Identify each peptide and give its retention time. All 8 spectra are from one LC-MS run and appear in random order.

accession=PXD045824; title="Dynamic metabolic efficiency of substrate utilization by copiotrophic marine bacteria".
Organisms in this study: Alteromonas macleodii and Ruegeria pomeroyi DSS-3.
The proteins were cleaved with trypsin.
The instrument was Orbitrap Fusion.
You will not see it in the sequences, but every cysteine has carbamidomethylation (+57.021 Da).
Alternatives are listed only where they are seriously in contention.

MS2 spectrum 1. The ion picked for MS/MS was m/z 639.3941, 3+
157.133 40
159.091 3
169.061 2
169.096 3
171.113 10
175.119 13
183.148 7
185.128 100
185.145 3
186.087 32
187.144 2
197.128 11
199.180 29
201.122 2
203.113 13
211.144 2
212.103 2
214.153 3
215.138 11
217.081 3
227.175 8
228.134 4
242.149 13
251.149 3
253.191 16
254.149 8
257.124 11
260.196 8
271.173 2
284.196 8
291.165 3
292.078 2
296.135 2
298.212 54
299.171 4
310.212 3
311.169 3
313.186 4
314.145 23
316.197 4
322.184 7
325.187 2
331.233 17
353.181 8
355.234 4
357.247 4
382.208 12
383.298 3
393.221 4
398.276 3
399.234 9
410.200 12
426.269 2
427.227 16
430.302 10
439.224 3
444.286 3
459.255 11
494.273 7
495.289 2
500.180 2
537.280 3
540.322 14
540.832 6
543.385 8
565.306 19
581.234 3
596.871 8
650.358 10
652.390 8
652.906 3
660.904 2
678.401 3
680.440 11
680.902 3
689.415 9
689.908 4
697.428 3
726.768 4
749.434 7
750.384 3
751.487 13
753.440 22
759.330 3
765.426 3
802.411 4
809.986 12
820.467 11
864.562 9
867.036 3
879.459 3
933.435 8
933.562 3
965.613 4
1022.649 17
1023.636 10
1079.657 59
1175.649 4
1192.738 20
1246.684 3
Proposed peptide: IALIGAGQIGGTLAHLVALK (0.99)
Ions assigned:
157.13 → a2
171.11 → internal IG
185.13 → b2
186.09 → internal GQ
187.14 → internal TL-CO
197.13 → internal TL-H2O
199.18 → internal LI-CO
214.15 → internal QI-CO
215.14 → internal TL
227.18 → internal LI
228.13 → internal IGG
242.15 → internal QI
251.15 → internal HL
257.12 → internal AGQ
260.20 → y2
284.20 → internal LIG
298.21 → b3
299.17 → internal GQI
314.15 → internal GAGQ
322.18 → internal LAH
331.23 → y3
355.23 → internal ALIG
430.30 → y4
540.32 → y11^2
543.39 → y5
596.87 → y12^2
652.39 → y13-NH3^2
660.90 → y13^2
678.40 → b15-H2O^2
680.44 → y6
680.90 → y14-NH3^2
689.42 → y14^2
751.49 → y7
753.44 → y16^2
809.99 → y17^2
820.47 → b18-NH3^2
864.56 → y8
933.56 → b11-H2O
965.61 → y9
1022.65 → y10
1079.66 → y11
1192.74 → y12
Eluted at 133.7 min

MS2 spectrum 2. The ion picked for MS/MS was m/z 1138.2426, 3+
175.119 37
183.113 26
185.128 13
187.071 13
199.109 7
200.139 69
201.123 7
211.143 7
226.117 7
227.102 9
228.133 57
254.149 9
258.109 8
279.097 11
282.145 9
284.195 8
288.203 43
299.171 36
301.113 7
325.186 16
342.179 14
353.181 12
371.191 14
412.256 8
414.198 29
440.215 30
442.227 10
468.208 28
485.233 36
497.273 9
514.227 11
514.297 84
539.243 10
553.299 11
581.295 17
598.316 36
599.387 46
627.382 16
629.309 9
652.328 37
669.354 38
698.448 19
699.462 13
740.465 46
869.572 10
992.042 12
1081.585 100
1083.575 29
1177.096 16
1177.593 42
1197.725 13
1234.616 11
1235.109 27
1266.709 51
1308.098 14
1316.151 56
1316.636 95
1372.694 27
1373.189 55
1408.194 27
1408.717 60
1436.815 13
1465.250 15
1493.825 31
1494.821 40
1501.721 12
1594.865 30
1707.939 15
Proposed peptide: NLADALAIYDAEDQSDLTGGIGKPEDLLPELR (0.99)
Ions assigned:
175.12 → y1
185.13 → internal LA
187.07 → internal AD
199.11 → internal PE-CO
200.14 → a2
211.14 → internal LP
227.10 → internal PE
228.13 → b2
258.11 → internal ADA
279.10 → internal YD
282.15 → b3-NH3
288.20 → y2
299.17 → b3
371.19 → internal LADA
414.20 → b4
468.21 → b5-NH3
485.23 → b5
497.27 → y4-NH3
514.30 → y4
581.30 → b6-NH3
598.32 → b6
627.38 → y5
652.33 → b7-NH3
669.35 → b7
740.47 → y6
1081.59 → y9
1177.10 → y22^2
1177.59 → y22^2+i
1234.62 → y23^2
1235.11 → y23^2+i
1266.71 → y11
1316.15 → y24^2
1372.69 → y25^2
1373.19 → y25^2+i
1408.19 → y26^2
1436.82 → y13
1493.83 → y14
1494.82 → y14+i
1594.87 → y15
1707.94 → y16
Eluted at 133.8 min

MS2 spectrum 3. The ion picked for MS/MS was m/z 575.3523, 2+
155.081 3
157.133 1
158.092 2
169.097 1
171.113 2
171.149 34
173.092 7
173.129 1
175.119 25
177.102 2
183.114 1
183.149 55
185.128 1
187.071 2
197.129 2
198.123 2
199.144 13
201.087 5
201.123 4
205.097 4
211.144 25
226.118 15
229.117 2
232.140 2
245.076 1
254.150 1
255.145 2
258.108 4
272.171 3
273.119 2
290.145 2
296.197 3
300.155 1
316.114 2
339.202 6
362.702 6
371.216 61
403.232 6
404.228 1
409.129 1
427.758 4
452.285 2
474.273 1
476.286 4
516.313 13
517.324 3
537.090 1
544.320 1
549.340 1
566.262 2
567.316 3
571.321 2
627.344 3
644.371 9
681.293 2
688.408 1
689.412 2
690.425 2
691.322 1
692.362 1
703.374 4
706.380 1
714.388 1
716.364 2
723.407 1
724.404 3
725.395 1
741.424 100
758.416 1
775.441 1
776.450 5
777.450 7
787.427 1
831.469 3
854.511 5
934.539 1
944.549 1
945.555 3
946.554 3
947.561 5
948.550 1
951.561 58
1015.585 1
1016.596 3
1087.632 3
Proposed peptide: VVPLPQILDR (0.99)
Ions assigned:
158.09 → y1-NH3
171.15 → a2
175.12 → y1
183.15 → internal PL-CO
197.13 → internal VP
198.12 → internal PQ-CO
199.14 → b2
201.12 → internal LD-CO
211.14 → internal PL
226.12 → internal PQ
229.12 → internal LD
273.12 → y2-NH3
290.15 → y2
296.20 → b3
339.20 → internal LPQ
362.70 → y6-NH3^2
371.22 → y6^2
403.23 → y3
427.76 → y7^2
452.29 → internal LPQI
476.29 → y8^2
516.31 → y4
549.34 → internal PLPQI
567.32 → internal PQILD
627.34 → y5-NH3
644.37 → y5
723.41 → y6-H2O
724.40 → y6-NH3
741.42 → y6
854.51 → y7
934.54 → y8-NH3
951.56 → y8
Eluted at 99.0 min

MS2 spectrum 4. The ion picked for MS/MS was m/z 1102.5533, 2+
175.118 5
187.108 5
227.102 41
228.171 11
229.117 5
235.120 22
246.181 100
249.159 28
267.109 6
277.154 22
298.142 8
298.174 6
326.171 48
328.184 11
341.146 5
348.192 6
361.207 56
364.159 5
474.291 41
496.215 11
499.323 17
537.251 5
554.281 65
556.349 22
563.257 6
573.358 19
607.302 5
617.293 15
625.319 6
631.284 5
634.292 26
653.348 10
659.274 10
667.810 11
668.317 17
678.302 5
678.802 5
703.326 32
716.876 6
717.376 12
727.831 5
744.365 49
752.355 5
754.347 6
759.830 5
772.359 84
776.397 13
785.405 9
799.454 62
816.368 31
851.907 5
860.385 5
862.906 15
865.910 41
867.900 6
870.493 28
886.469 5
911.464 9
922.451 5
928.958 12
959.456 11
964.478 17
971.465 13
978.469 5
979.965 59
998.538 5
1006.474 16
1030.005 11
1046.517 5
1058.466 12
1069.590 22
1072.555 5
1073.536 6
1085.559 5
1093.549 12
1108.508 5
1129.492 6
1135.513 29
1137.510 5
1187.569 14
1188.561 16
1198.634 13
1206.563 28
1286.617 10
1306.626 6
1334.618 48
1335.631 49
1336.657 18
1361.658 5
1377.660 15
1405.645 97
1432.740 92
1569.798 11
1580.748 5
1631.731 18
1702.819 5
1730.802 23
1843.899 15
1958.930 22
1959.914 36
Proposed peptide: IYAGTEHPHEAQAPEVLDVK (0.99)
Ions assigned:
227.10 → internal PE
228.17 → y2-H2O
229.12 → internal EV
235.12 → internal HP
246.18 → y2
249.16 → a2
267.11 → internal EH
277.15 → b2
298.14 → internal APE
326.17 → internal PEV
328.18 → internal VLD
348.19 → b3
361.21 → y3
364.16 → internal EHP
474.29 → y4
554.28 → internal PEVLD
563.26 → internal PHEAQ
573.36 → y5
617.29 → b6-H2O
634.29 → internal PHEAQA
653.35 → internal PEVLDV
667.81 → b12^2
668.32 → b12^2+i
703.33 → b13^2
716.88 → y13^2
744.37 → a7
754.35 → b7-H2O
772.36 → b7
776.40 → y14-H2O^2
785.41 → y14^2
799.45 → y7
816.37 → b15^2
865.91 → b16^2
870.49 → y8
922.45 → b17^2
928.96 → y17^2
964.48 → y18^2
979.97 → b18^2
998.54 → y9
1006.47 → b9
1069.59 → y10
1093.55 → prec-H2O^2
1135.51 → b10
1198.63 → y11
1206.56 → b11
1334.62 → b12
1335.63 → b12+i
1377.66 → a13
1405.65 → b13
1432.74 → y13
1569.80 → y14
1631.73 → b15
1702.82 → a16
1730.80 → b16
1843.90 → b17
1958.93 → b18
Eluted at 65.6 min

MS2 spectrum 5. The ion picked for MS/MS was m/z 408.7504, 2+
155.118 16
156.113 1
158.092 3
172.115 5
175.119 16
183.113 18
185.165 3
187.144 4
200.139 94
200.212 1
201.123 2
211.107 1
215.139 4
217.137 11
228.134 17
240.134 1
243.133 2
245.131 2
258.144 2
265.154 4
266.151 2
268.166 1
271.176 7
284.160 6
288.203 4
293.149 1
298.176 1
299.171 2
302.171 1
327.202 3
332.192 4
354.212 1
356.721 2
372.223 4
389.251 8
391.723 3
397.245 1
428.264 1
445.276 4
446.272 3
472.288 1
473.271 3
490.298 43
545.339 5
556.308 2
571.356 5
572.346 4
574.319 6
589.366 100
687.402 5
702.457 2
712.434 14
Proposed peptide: NIVTTIR (0.99)
Ions assigned:
158.09 → y1-NH3
175.12 → y1
183.11 → internal VT-H2O
187.14 → internal TI-CO
200.14 → a2
201.12 → internal VT
211.11 → b2-NH3
215.14 → internal TI
228.13 → b2
271.18 → y2-NH3
284.16 → internal VTT-H2O
288.20 → y2
302.17 → internal VTT
327.20 → b3
372.22 → y3-NH3
389.25 → y3
472.29 → y4-H2O
473.27 → y4-NH3
490.30 → y4
571.36 → y5-H2O
589.37 → y5
Probable co-eluting peptide: MLELGQK, charge 2, m/z 409.73; its peaks: b2 245.13, y3 332.19, y4 445.28, y5 574.32, y6 687.40
Eluted at 55.9 min

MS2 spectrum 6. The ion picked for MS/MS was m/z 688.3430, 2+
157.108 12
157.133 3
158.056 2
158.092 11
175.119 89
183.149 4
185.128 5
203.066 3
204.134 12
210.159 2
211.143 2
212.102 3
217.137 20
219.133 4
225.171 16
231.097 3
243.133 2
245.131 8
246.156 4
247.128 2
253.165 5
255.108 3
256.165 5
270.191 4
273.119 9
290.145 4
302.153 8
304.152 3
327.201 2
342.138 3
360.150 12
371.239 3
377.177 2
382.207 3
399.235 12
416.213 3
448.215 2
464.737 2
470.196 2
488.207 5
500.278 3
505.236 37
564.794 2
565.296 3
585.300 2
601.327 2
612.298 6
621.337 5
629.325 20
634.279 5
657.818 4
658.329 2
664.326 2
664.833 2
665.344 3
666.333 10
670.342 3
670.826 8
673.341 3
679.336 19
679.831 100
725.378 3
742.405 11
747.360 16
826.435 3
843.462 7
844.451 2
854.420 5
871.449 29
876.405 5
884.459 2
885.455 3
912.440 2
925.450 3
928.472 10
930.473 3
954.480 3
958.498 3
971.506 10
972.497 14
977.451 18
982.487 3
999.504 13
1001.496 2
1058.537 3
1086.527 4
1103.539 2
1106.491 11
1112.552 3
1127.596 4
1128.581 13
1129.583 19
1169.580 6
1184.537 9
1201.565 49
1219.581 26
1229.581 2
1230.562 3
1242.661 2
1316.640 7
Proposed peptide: RLETEIEGASDR (0.99)
Ions assigned:
157.11 → y1-H2O
158.09 → y1-NH3
175.12 → y1
203.07 → internal SD
231.10 → internal ET
243.13 → internal LE
253.17 → b2-NH3
270.19 → b2
273.12 → y2-NH3
290.15 → y2
360.15 → y3-NH3
371.24 → a3
377.18 → y3
382.21 → b3-NH3
399.24 → b3
448.22 → y4
464.74 → b8^2
488.21 → y5-NH3
500.28 → b4
505.24 → y5
601.33 → a5
612.30 → b5-NH3
629.33 → b5
634.28 → y6
679.34 → prec-H2O^2
679.83 → prec-NH3^2
725.38 → b6-NH3
742.41 → b6
747.36 → y7
854.42 → b7-NH3
871.45 → b7
876.41 → y8
928.47 → b8
971.51 → a9
977.45 → y9
982.49 → b9-NH3
999.50 → b9
1086.53 → b10
1106.49 → y10
1184.54 → b11-NH3
1201.57 → b11
1219.58 → y11
Eluted at 50.7 min

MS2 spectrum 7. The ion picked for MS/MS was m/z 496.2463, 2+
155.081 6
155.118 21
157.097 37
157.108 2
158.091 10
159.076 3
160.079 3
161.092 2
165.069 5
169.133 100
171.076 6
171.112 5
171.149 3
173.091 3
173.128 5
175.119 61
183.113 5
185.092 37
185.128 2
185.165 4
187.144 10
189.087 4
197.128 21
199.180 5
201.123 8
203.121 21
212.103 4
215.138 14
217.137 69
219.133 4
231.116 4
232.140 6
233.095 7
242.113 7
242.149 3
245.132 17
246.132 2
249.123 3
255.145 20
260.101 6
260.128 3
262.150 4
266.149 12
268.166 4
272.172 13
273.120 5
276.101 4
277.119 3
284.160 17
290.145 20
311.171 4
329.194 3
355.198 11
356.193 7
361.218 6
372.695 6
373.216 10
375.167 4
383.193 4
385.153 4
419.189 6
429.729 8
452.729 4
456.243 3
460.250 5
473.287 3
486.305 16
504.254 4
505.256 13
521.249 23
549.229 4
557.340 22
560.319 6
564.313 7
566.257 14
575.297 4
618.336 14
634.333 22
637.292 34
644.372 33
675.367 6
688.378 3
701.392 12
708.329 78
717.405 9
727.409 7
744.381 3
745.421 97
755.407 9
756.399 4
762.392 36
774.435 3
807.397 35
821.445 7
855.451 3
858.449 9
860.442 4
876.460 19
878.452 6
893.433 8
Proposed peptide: SPVAAFEDR (0.99)
Ions assigned:
157.10 → a2
157.11 → y1-H2O
158.09 → y1-NH3
175.12 → y1
185.09 → b2
242.15 → internal VAA
266.15 → b3-H2O
268.17 → internal PVA
273.12 → y2-NH3
284.16 → b3
290.15 → y2
355.20 → b4
419.19 → y3
452.73 → y8^2
549.23 → y4-NH3
566.26 → y4
637.29 → y5
708.33 → y6
807.40 → y7
Eluted at 60.4 min

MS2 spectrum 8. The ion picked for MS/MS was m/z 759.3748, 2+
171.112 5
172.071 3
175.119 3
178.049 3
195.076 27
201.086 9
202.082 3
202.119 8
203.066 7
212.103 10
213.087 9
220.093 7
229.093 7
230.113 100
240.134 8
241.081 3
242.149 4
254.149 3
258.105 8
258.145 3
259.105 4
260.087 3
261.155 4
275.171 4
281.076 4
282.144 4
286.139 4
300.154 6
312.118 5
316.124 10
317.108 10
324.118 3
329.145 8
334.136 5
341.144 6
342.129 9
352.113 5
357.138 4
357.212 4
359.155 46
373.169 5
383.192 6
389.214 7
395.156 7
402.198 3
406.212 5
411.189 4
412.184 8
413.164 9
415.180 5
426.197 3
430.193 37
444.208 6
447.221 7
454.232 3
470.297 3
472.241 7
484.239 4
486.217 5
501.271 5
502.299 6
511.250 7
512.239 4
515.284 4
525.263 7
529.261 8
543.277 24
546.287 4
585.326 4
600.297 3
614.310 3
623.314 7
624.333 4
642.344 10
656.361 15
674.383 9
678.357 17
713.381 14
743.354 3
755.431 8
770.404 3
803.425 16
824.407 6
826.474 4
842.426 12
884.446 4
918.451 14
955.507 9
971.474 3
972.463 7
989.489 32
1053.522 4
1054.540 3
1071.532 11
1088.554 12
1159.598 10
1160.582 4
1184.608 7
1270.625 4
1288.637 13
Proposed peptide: TQEAVADEKVIGGNS (0.99)
Ions assigned:
171.11 → internal AV
172.07 → internal GN
201.09 → internal EA
202.08 → y2-H2O
202.12 → a2
203.07 → y2-NH3
212.10 → b2-H2O
213.09 → b2-NH3
220.09 → y2
229.09 → internal GGN
230.11 → b2
240.13 → internal EK-H2O
242.15 → internal AVA
258.15 → internal EK
259.11 → y3-H2O
260.09 → y3-NH3
282.14 → internal EAV-H2O
286.14 → internal VAD
300.15 → internal EAV
316.12 → y4-H2O
317.11 → y4-NH3
329.15 → internal QEA
334.14 → y4
341.14 → b3-H2O
342.13 → b3-NH3
357.21 → internal EKV
359.16 → b3
373.17 → internal DEK
402.20 → a4
412.18 → b4-H2O
413.16 → b4-NH3
415.18 → internal VADE
430.19 → b4
444.21 → internal ADEK
447.22 → y5
470.30 → internal EKVI
472.24 → internal DEKV
511.25 → b5-H2O
512.24 → b5-NH3
529.26 → b5
546.29 → y6
600.30 → b6
674.38 → y7
803.43 → y8
918.45 → y9
971.47 → y10-H2O
972.46 → b9
989.49 → y10
1053.52 → b10-H2O
1071.53 → b10
1088.55 → y11
1159.60 → y12
1184.61 → b11
1270.63 → y13-H2O
1288.64 → y13
Eluted at 55.3 min